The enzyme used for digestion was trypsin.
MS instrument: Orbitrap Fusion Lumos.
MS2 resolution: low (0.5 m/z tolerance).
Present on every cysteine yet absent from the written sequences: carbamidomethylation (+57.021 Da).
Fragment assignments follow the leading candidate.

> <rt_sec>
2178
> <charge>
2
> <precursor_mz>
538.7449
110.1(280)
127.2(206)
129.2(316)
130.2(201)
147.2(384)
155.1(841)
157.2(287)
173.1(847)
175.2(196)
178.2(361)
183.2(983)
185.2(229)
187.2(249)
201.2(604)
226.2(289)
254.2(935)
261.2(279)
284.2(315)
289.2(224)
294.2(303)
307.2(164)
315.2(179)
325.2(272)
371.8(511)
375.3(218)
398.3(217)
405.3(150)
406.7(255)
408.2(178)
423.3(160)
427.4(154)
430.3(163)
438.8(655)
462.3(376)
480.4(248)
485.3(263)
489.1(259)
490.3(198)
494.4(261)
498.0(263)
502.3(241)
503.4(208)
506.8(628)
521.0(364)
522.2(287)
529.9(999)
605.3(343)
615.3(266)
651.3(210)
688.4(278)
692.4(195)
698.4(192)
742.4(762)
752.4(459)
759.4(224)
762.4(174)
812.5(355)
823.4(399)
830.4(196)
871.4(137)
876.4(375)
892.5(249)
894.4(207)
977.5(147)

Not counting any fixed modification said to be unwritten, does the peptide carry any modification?
Yes. Modification entry: oxidation on M4 and dioxidation on W6.

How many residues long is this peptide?
It contains 8 residues.

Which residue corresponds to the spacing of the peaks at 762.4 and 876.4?
A gap of 114.0 fits asparagine (N), residue mass 114.0.

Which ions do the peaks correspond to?
110.1 imm H | 129.2 y1-H2O+ | 147.2 y1+ | 173.1 a2+ | 183.2 b2-H2O+ | 201.2 b2+ | 284.2 y2+ | 315.2 b3+ | 438.8 y6++ | 462.3 b4+ | 485.3 y3-NH3+ | 502.3 y3+ | 529.9 precursor-H2O++ | 615.3 y4+ | 762.4 y5+ | 876.4 y6+

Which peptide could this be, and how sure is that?
- AENM(ox)LW(diox)HK (confidence 0.90)

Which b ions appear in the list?
b2, b3 and b4.

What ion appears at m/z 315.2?
Peak at m/z 315.2, assigned b3+: the first 3 residues (AEN), charge 1+.

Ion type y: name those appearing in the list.
y1, y2, y3, y4, y5 and y6.